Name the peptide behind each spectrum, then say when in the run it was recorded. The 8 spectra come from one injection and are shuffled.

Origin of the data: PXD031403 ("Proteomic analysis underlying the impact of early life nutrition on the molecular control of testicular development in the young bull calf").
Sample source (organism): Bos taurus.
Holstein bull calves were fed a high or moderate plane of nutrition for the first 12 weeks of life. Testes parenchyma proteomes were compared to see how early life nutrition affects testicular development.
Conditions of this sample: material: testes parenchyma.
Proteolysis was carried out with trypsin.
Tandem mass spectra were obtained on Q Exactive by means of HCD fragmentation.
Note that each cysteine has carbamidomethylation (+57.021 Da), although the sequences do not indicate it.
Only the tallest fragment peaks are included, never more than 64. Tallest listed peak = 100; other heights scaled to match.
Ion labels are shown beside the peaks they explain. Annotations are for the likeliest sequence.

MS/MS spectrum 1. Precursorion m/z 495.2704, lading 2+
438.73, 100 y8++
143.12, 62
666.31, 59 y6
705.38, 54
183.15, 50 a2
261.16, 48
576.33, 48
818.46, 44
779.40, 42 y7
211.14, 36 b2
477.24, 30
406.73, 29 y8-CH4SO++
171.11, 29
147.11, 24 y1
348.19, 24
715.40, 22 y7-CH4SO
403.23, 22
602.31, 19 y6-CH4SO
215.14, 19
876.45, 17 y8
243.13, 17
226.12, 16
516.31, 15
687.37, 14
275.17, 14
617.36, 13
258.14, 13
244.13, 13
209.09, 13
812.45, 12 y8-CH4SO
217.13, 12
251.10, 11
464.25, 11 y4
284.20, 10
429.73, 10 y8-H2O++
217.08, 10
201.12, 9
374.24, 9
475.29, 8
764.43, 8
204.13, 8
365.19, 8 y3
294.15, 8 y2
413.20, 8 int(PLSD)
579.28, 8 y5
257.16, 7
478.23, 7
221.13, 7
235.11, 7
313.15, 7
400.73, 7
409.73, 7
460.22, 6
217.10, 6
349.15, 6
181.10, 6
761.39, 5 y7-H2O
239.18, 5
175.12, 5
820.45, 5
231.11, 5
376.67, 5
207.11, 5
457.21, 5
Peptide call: LPLSDVAM(ox)K
Confidence in the match: near certain, 99%
Probably co-isolated: GLLETTVQK (2+), giving 171.11 is b2, 275.17 is y2, 284.20 is b3, 374.24 is y3, 475.29 is y4, 576.33 is y5, 705.38 is y6, 818.46 is y7
Eluted at 42.0 min

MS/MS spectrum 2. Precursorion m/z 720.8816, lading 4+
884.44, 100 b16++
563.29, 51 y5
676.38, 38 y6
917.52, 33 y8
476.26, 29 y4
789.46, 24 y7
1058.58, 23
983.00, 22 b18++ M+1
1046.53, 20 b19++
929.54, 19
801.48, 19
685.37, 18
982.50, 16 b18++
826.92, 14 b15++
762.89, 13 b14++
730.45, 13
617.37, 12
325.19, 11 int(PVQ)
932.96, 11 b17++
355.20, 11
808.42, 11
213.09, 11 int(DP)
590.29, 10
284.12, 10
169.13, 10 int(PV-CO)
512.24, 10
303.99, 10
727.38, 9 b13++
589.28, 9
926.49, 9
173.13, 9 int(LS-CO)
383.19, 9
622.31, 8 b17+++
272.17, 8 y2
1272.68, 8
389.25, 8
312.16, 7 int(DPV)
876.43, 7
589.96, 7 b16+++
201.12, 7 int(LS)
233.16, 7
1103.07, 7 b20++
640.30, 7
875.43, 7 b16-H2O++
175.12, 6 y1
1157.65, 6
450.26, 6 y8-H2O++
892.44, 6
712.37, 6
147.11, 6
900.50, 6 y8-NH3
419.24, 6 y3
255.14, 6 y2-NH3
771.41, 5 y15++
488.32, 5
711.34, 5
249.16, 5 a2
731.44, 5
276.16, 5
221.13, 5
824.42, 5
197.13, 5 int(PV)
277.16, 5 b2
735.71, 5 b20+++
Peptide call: LYVELHRGEELGGAQDPVQLLSGFPR
Confidence in the match: near certain, 99%
Eluted at 96.1 min

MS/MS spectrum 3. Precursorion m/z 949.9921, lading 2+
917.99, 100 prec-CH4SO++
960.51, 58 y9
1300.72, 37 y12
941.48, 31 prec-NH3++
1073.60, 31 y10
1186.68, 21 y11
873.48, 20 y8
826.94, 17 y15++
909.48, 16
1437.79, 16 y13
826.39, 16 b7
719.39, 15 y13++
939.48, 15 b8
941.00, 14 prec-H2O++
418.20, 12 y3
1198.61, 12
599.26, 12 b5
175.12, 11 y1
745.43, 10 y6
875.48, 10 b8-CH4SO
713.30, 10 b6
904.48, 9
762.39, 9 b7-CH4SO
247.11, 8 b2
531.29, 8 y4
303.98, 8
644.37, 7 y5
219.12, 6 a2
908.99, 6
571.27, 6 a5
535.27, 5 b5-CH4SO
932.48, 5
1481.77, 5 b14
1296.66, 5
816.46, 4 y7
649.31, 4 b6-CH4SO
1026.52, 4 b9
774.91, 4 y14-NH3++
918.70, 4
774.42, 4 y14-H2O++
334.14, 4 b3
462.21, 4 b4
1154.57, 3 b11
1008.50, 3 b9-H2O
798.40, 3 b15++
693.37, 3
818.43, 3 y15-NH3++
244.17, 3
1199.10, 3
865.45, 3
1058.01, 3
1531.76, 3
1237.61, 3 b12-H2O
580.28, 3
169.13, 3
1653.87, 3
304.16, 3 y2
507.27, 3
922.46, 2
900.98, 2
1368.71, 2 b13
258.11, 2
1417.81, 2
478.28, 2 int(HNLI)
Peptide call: M(ox)VSQHNLISGATLINER
Confidence in the match: near certain, 99%
Eluted at 61.4 min

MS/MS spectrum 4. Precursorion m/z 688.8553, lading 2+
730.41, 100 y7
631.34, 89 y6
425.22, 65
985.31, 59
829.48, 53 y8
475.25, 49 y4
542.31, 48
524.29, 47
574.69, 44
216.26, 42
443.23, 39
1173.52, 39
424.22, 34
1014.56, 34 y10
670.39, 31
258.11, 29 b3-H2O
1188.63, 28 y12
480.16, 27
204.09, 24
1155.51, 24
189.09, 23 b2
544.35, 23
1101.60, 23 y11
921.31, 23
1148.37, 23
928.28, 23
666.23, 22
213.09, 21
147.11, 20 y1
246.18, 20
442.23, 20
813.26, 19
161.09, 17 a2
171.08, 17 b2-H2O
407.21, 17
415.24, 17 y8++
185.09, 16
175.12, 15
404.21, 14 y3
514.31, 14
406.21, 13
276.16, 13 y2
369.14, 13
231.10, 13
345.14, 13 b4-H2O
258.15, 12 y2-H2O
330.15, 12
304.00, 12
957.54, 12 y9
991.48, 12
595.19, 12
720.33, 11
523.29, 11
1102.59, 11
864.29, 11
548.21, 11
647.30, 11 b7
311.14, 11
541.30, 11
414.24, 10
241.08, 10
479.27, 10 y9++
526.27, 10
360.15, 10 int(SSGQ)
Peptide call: STSSGQVVGVAQEK
Confidence in the match: near certain, 99%
Eluted at 26.8 min

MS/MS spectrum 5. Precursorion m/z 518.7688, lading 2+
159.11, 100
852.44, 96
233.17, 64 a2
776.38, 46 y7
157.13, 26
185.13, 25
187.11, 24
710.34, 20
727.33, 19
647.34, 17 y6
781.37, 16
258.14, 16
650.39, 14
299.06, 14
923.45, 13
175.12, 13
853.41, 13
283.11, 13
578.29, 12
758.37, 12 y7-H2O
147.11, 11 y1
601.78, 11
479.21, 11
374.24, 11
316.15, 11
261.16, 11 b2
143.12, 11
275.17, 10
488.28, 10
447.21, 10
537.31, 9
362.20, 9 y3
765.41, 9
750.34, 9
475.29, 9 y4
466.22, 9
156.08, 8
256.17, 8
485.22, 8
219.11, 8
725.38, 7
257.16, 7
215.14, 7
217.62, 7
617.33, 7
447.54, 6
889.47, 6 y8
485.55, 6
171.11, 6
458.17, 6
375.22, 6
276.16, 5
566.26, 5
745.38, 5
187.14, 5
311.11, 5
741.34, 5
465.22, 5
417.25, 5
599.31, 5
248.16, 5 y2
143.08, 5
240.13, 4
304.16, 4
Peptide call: FIEGDINTK
Confidence in the match: near certain, 99%
Eluted at 37.2 min

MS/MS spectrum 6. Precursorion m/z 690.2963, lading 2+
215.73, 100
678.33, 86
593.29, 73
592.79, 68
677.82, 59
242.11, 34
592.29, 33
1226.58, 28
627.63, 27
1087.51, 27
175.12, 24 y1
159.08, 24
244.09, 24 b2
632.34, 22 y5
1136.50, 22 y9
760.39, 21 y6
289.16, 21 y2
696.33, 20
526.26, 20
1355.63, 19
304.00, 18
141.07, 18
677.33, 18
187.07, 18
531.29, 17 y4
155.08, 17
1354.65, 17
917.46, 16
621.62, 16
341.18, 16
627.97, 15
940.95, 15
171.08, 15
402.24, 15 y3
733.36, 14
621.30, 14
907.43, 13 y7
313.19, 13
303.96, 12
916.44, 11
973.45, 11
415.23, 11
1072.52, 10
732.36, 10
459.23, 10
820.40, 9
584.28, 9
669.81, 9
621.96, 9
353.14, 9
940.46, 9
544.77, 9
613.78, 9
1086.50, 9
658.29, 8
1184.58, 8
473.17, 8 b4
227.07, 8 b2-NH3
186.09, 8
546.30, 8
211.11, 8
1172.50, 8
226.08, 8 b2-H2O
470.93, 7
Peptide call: DQDNM(ox)QTELNR
Confidence in the match: near certain, 99%
Eluted at 19.2 min

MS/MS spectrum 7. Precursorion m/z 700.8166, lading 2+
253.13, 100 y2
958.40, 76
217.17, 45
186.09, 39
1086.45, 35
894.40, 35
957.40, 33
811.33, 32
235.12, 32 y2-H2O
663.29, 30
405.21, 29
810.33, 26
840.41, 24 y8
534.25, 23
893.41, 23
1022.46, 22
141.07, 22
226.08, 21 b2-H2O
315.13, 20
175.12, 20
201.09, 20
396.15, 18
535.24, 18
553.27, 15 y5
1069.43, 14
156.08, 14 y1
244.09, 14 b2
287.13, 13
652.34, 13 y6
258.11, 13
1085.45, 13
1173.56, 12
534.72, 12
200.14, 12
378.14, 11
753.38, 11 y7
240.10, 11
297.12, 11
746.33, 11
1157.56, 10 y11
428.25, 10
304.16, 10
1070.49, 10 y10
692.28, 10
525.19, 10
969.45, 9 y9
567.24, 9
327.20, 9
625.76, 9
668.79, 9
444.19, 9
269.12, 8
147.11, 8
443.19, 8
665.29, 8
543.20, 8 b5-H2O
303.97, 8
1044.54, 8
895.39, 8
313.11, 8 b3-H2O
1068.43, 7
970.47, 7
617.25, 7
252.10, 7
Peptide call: ENSTESTVNSVPH
Confidence in the match: near certain, 99%
Probably co-isolated: GGAEQFM(ox)EETER (2+), giving 175.12 is y1, 186.09 is b3, 304.16 is y2, 315.13 is b4, 405.21 is y3, 443.19 is b5, 534.25 is y4, 663.29 is y5, 810.33 is y6, 957.40 is y7, 1085.45 is y8
Eluted at 29.2 min

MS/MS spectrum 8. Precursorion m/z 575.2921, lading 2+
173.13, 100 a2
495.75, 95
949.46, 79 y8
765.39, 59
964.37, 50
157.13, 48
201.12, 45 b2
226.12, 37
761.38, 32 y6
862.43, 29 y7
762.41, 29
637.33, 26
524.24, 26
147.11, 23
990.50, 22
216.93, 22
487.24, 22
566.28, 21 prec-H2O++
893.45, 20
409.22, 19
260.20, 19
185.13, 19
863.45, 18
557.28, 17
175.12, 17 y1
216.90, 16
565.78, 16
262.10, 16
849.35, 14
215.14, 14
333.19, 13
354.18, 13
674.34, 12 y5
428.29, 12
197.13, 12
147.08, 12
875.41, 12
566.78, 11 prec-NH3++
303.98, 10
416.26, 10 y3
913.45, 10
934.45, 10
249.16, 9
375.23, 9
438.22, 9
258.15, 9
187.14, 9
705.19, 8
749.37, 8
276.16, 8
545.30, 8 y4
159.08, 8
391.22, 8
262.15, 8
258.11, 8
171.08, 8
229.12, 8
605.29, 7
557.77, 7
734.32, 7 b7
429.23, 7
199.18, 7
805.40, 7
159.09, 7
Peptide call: SLSTSEELQR
Confidence in the match: near certain, 99%
Eluted at 29.7 min